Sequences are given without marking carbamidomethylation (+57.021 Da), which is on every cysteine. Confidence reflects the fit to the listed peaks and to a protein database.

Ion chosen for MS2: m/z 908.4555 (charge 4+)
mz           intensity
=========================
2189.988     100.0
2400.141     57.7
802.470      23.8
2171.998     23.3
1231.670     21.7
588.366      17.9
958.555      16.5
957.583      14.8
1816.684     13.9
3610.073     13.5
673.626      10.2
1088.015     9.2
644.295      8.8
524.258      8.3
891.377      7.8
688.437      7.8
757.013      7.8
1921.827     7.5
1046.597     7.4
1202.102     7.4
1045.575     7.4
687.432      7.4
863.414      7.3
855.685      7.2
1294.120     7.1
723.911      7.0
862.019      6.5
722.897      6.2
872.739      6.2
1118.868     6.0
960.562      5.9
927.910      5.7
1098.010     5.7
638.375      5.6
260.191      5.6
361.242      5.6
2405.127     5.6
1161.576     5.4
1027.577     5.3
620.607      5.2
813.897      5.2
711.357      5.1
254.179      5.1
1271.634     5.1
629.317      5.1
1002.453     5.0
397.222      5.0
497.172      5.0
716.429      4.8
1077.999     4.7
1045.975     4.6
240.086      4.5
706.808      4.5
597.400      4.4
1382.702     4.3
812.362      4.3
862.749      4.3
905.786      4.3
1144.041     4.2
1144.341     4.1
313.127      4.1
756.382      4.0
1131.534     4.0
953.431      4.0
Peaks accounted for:
| m/z | ion |
|---|---|
| 361.242 | y3 |
| 397.222 | int PIW |
| 588.366 | y6 |
| 687.432 | y7 |
| 711.357 | b13²⁺ |
| 802.470 | y8 |
| 812.362 | b8-NH3 |
| 862.749 | b24³⁺ |
| 958.555 | y10 |
| 1002.453 | b19²⁺ |
| 1027.577 | y11-H2O |
| 1045.575 | y11 |
| 1045.975 | b20²⁺ |
| 1144.041 | b22²⁺ |
| 1231.670 | y12 |
| 2171.998 | b21-H2O |
| 2189.988 | b21 |
| 2400.141 | b23 |
Possible peptides:
1. LGVNPTSCHGWVLGEHGDSSVPIWSGVN[Deamidated]VAGVTLK (prob. 90%)
Chemical formula: C161H248N44O50S | Calculated monoisotopic mass: 3629.7937 Da | Precursor error: -0.2 ppm | Backbone bonds with an ion: 12 of 34 | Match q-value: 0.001 | Source protein: L-lactate dehydrogenase C chain (Ldhc, P00342) | Position in protein: 178-212 | Precursor neutral mass: 3629.793 Da | Residues whose order the peaks leave open: L1-L13, G14-S19, G26-V27, A30-V32, T33-K35

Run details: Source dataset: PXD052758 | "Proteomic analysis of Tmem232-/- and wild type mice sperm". This sample is of Mus musculus origin. Sample conditions: material: sperm from caudal epididymis; time: 8 weeks old; multiplexed genotypes: Tmem232 knockout and wild type. Proteins were digested with trypsin. Spectra were acquired on timsTOF Pro. Peaks come from MaxQuant's processed lists, in which most multiply charged fragments are given as 1+.